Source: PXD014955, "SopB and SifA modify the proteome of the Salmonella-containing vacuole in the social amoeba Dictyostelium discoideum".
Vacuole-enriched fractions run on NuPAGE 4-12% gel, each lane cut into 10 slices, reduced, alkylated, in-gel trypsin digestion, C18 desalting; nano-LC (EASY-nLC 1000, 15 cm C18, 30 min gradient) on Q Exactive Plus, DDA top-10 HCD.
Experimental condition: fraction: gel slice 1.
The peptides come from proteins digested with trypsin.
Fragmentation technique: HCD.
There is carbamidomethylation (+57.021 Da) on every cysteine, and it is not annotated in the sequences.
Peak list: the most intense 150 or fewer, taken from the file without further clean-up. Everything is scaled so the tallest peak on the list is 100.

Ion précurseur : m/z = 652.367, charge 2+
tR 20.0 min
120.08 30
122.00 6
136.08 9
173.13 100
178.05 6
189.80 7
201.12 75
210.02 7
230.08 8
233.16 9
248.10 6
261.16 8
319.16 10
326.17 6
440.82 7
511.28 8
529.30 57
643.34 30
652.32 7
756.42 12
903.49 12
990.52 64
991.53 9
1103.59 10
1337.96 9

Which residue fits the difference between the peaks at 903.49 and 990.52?
The residue mass of serine (S) is 87.03, which matches the gap of 87.03.

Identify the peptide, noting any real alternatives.
SLISFINPLDGK - 99%

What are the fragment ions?
173.13 a2, 201.12 b2, 990.52 y9, 529.30 y5, 120.08 immonium F, 643.34 y6, 903.49 y8, 756.42 y7, 319.16 y3, 233.16 int(FI-CO), 991.53 y9 iso1, 261.16 int(FI), 511.28 y5-H2O, 326.17 int(PLD)

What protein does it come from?
ER membrane protein complex subunit 1 (DDB_G0276243, Q552B8, Dictyostelium discoideum), residues 568 to 579.

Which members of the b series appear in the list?
b2.

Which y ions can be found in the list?
y3, y5, y6, y7, y8 and y9.

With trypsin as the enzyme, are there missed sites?
Missed cleavages: none.